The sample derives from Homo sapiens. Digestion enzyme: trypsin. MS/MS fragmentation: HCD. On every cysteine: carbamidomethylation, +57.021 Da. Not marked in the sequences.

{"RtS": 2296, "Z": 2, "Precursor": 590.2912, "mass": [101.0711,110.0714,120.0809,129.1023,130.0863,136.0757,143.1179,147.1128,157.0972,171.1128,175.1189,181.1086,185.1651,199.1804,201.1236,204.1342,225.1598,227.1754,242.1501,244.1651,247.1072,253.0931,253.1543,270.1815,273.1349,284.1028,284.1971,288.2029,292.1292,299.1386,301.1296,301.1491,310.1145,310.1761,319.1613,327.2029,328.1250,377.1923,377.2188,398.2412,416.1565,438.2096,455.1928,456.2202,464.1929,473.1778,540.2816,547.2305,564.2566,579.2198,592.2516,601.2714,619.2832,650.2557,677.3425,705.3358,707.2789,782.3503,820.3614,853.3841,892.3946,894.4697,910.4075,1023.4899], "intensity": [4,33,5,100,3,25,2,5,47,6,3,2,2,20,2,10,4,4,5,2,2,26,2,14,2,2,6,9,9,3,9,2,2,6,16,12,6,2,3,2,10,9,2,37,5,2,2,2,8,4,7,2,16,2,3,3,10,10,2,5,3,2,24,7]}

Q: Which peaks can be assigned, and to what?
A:
129.1023 a1
157.0972 b1
456.2202 y4
110.0714 immonium H
253.0931 internal HD
136.0757 immonium Y
910.4075 y8
619.2832 y5
319.1613 y3
270.1815 b2
327.2029 b3
416.1565 internal YHD
782.3503 y6
204.1342 y2
438.2096 y4-H2O
301.1296 internal YH
292.1292 internal GAY
1023.4899 y9
171.1128 internal LG
464.1929 internal YYH
147.1128 y1
853.3841 y7
242.1501 internal LGA
579.2198 internal YYHD
130.0863 y1-NH3
892.3946 y8-H2O
273.1349 internal YH-CO
310.1145 internal HDG
455.1928 internal GAYY
601.2714 y5-H2O
473.1778 internal YHDG
301.1491 y3-H2O
143.1179 internal LG-CO
398.2412 b4

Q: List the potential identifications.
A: (+43.01)-LLGAYYHDGK (0.99)

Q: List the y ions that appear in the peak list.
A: y1, y2, y3, y4, y5, y6, y7, y8 and y9.

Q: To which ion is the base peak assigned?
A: m/z 129.1023: a1, the first residue (L), charge 1+, minus CO.